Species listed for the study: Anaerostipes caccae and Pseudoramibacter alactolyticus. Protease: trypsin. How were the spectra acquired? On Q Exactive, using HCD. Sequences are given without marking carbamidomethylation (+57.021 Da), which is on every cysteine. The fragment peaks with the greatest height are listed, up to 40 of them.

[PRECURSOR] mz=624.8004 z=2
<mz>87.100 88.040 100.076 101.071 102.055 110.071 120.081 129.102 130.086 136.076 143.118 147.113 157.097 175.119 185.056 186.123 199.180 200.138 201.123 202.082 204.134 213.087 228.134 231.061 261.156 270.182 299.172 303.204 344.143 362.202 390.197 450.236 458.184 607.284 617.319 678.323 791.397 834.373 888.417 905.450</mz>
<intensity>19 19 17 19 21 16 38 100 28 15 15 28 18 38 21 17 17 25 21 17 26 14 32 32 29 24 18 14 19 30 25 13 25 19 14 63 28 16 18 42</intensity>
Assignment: DDINIANMTNK (prob. 99%)
Calculated mass: 1247.5816 Da; Precursor error: +3.7 ppm; Matched intensity: 49%; Source protein: D-3-phosphoglycerate dehydrogenase (pdxB, E6MGE4); Protein positions: 342-352; Protein's organism: Pseudoramibacter alactolyticus; Neutral mass: 1247.586 Da; Residues whose order the peaks leave open: N7-M8
Annotation: 88.040 (a1+) | 129.102 (y1-H2O+) | 130.086 (y1-NH3+) | 147.113 (y1+) | 231.061 (b2+) | 261.156 (y2+) | 299.172 (internal NIA) | 344.143 (b3+) | 362.202 (y3+) | 458.184 (b4+) | 607.284 (y5+) | 678.323 (y6+) | 791.397 (y7+) | 888.417 (y8-NH3+) | 905.450 (y8+)